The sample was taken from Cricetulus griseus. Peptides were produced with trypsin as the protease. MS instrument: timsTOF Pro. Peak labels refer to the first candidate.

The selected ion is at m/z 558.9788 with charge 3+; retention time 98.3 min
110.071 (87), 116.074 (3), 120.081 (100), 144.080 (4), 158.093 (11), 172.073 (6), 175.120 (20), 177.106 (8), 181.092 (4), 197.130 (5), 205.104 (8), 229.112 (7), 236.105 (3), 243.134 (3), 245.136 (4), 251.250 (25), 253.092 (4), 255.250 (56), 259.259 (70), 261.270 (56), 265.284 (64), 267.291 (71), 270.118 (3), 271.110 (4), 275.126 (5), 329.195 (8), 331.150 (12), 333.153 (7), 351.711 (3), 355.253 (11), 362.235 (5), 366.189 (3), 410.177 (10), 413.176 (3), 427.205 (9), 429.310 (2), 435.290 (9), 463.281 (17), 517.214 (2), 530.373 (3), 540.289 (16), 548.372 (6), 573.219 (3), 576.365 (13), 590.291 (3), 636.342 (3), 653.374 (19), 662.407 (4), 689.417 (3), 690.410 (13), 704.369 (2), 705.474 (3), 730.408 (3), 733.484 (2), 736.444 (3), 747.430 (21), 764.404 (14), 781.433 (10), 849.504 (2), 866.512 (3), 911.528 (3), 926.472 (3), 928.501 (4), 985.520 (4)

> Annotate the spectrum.
110.071: immonium H; 120.081: immonium F; 158.093: y(1)-NH3; 172.073: internal NG; 175.120: y(1); 205.104: y(3)-H2O(2+); 253.092: internal HD; 333.153: internal GFQ; 362.235: b(1); 410.177: y(3)-NH3; 427.205: y(3); 435.290: a(2); 463.281: b(2); 540.289: y(4); 548.372: a(3); 576.365: b(3); 636.342: y(5)-NH3; 653.374: y(5); 690.410: b(4); 730.408: b(5)-NH3; 747.430: b(5); 764.404: y(6)-NH3; 781.433: y(6); 928.501: y(7); 985.520: y(8)

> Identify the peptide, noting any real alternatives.
#1 [TMTpro]-GTLNGFQILHDR | high

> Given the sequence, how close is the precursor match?
Theoretical m/z 558.9797; mass error -1.7 ppm.

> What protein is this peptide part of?
ubiquitinyl hydrolase 1 (Usp9x, A0A8C2MVQ0), residues 229 to 240; the same sequence is also encoded elsewhere (other genes: 1).

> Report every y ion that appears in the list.
y1, y3, y4, y5, y6, y7 and y8.